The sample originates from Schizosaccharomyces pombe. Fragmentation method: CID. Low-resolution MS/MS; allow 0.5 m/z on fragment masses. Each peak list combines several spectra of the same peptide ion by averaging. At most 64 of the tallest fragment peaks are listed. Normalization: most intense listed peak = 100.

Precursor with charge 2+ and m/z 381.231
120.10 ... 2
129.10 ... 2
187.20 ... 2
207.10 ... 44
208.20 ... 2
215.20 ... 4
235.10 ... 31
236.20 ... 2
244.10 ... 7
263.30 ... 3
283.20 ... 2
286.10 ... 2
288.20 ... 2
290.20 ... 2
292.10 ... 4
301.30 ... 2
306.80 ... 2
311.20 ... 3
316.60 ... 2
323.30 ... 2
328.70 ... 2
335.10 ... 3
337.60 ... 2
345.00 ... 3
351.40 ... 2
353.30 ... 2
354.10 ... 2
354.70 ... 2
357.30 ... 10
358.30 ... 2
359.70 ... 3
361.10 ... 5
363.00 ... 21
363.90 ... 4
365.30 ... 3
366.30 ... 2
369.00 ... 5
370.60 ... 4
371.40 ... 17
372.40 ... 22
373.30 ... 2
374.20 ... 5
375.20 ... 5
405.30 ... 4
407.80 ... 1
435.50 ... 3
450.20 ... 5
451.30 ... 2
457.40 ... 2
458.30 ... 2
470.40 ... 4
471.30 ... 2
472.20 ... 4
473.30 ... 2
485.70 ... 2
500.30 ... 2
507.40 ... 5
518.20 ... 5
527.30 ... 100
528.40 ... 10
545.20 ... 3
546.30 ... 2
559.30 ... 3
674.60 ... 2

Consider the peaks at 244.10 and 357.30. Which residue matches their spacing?
The gap is 113.20, which matches leucine or isoleucine (L/I), residue mass 113.08.

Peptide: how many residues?
The peptide is 7 residues long.

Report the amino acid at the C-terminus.
K = lysine.

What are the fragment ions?
y5 527.30 | a2 207.10 | b2 235.10 | precursor-H2O 2+ 372.40 | y5 isotope 528.40 | y3 357.30 | y2 244.10 | b5 518.20 | b3 292.10 | y4 470.40 | b4 405.30 | y3 isotope 358.30

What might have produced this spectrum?
SFGIIPK [95%]

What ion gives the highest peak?
The m/z 527.30 peak is y5, meaning the last 5 residues (GIIPK), charge 1+.

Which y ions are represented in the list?
y2, y3, y4 and y5.